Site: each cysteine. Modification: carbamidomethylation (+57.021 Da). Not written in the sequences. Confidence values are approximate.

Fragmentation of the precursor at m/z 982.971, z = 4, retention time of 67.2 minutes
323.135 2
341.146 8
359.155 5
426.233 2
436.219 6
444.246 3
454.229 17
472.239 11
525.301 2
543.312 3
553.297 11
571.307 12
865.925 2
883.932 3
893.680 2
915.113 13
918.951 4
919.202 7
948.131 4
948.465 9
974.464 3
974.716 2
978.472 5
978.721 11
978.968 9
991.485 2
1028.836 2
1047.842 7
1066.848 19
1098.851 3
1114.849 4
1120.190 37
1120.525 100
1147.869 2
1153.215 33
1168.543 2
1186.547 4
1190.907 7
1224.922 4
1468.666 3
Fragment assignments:
* 1120.525 = y29^3 13C
* 1120.190 = y29^3
* 1153.215 = y30^3
* 1066.848 = y28^3
* 454.229 = b5-H2O
* 915.113 = y23^3
* 571.307 = b6
* 978.721 = parent-NH3^4
* 472.239 = b5
* 553.297 = b6-H2O
* 978.968 = parent-NH3^4 13C
* 948.465 = y24^3 13C
* 341.146 = b4-H2O
* 1190.907 = y31^3
* 1047.842 = y27^3
* 978.472 = parent-H2O^4
* 359.155 = b4
* 1186.547 = b12
* 948.131 = y24^3
* 543.312 = a6
* 444.246 = a5
* 1468.666 = y12
* 1028.836 = y26^3
* 1168.543 = y19^2
Matches:
- EGATLVCGGNQVPRPGFFFEPTVFTDVEDHM[Oxidation]FIAK	90%
Modifications: oxidation on M31 | Molecular formula: C178H262N44O53S2 | Calculated mass: 3927.8600 Da | Explained intensity: 87% | Bond coverage: 10 of 34 | Protein's organism: Homo sapiens | Measured neutral mass: 3927.855 Da | Order not shown by the fragments: E1-T4, N10-Q11, P13-G16, F17-V23, F24-K35

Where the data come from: Organism of origin: Homo sapiens. Conditions of this sample: clinical group: histologically normal; time: adult; material: liver; extract: SDS-PAGE gel protein fractionation; method: gel fractionation, LTQ Orbitrap Velos; fraction: 05. The peptides result from digestion with trypsin. Fragmentation: HCD.